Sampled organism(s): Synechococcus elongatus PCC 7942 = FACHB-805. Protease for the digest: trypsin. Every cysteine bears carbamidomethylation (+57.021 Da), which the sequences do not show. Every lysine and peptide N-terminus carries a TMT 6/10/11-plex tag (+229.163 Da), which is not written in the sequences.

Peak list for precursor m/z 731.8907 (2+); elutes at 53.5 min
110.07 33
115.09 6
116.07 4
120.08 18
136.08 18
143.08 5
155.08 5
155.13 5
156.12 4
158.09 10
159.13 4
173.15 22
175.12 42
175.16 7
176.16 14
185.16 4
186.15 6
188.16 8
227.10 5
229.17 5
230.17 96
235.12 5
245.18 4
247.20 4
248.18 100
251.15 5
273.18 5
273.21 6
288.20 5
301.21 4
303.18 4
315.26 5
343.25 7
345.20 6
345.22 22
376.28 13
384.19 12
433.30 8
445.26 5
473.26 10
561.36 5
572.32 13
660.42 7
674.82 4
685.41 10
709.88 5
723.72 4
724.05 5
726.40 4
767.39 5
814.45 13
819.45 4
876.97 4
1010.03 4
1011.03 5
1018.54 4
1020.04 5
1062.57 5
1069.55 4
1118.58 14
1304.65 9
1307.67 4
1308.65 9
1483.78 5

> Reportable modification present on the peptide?
The answer is no.

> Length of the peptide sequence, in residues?
A total of 11 residues.

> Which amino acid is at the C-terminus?
R, arginine.

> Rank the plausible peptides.
DGAVIEFTPER [firm, 99%]

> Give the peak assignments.
y1+ = 175.12; y10+ = 1118.58; b1+ = 345.20; b3+ = 473.26; b4+ = 572.32; b5+ = 685.41; b6+ = 814.45; b8+ = 1062.57; y1-NH3+ = 158.09; y3-NH3+ = 384.19; a3+ = 445.26; F immonium = 120.08; tag ion = 230.17

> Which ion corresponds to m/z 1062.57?
Peak m/z 1062.57 -> b8+: the first 8 residues (DGAVIEFT), charge 1+.

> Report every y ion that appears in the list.
y1 and y10.

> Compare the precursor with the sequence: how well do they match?
The calculated m/z comes out at 731.8906, for an error of +0.1 ppm.

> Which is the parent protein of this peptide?
Queuine tRNA-ribosyltransferase (tgt, Q8GAA6), residues 130 to 140 (shared; other genes: 1).